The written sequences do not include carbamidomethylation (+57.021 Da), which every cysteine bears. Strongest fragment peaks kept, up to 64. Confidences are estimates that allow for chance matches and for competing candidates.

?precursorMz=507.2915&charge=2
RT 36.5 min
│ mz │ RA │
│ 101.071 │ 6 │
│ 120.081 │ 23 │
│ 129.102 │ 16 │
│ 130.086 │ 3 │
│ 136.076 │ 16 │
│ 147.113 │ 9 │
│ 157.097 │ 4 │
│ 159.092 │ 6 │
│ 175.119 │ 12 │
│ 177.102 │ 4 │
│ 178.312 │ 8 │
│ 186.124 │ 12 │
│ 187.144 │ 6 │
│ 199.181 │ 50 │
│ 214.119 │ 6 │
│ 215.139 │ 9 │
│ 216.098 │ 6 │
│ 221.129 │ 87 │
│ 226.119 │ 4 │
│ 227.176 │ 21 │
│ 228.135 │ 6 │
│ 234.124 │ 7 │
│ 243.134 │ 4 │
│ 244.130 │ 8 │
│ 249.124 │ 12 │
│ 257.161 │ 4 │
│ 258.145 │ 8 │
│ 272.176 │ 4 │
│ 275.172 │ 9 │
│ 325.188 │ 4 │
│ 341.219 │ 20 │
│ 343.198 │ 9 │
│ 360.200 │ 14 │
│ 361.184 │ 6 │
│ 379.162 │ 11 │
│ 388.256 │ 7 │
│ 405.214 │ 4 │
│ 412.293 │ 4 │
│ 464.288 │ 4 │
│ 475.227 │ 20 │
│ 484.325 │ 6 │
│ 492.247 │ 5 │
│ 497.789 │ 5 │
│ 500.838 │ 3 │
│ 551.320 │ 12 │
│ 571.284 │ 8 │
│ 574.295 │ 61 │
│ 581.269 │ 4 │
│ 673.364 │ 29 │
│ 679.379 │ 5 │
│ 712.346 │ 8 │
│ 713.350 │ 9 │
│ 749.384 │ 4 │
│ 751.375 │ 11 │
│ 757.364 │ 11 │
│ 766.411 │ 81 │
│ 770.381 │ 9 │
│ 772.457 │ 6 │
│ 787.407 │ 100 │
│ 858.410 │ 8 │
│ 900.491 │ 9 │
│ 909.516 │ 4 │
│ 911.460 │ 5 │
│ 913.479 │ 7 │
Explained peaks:
y_1+ +R 175.119
y_3+ +NA 360.200
y_4+ +D 475.227
y_5+ +V 574.295
y_6+ +V 673.364
y_7+ +N 787.407
y_8+ +L 900.491
b_2+ +LL 227.176
b_3+ +N 341.219
y_7-NH3+ 770.381
a_2+ 199.181
Suggested sequence: LLNVVDNAR - 0.99
Chemical formula: C43H76N14O14 | Precursor mass error: +1.9 ppm | Intensity explained: 39% | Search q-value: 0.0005 | Species: Homo sapiens | Residues whose order the peaks leave open: N7-A8

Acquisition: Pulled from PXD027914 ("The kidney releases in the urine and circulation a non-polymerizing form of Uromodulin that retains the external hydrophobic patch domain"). The sample was sourced from Homo sapiens. Conditions of this sample: method: Orbitrap Fusion Lumos, trypsin digest, EThcD. The digest was prepared with trypsin. Fragmentation mode: HCD.